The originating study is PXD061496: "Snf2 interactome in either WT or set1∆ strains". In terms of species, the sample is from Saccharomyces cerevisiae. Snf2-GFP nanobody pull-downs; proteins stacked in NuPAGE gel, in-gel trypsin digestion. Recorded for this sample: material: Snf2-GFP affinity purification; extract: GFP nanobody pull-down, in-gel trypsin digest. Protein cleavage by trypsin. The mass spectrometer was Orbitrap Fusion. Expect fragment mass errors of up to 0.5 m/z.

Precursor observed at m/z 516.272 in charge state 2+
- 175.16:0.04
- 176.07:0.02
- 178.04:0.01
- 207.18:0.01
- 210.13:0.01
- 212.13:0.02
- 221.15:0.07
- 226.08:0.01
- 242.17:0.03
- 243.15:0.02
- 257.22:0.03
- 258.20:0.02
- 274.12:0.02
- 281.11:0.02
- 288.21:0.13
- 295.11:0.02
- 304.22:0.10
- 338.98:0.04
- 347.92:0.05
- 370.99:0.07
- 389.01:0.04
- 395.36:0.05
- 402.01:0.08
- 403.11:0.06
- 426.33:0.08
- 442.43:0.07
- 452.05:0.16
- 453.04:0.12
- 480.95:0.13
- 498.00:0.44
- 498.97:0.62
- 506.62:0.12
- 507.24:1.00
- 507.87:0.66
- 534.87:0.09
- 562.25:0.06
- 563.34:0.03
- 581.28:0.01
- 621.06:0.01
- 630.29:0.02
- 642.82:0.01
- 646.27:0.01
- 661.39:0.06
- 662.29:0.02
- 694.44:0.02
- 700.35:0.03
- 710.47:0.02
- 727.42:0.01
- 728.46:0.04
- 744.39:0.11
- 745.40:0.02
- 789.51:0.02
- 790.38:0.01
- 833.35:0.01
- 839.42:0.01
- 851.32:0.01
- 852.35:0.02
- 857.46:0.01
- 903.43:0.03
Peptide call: ELKVEEER
Confidence: 99%
Mods: none
Matched intensity: 33%
Bonds covered: 6 of 7
Protein match: Chromatin assembly factor 1 subunit A (RLF2, Q12495)
Residues: 170-177
Neutral mass: 1030.529 Da
Residues the ladder does not order: none
Peak identities:
mz,ion
175.16,y1
304.22,y2
395.36,y6 2+
442.43,a4
452.05,y7 2+
507.24,p-H2O 2+
562.25,y4
563.34,y4 M+1
661.39,y5
662.29,y5 M+1
710.47,b6-H2O
728.46,b6
857.46,b7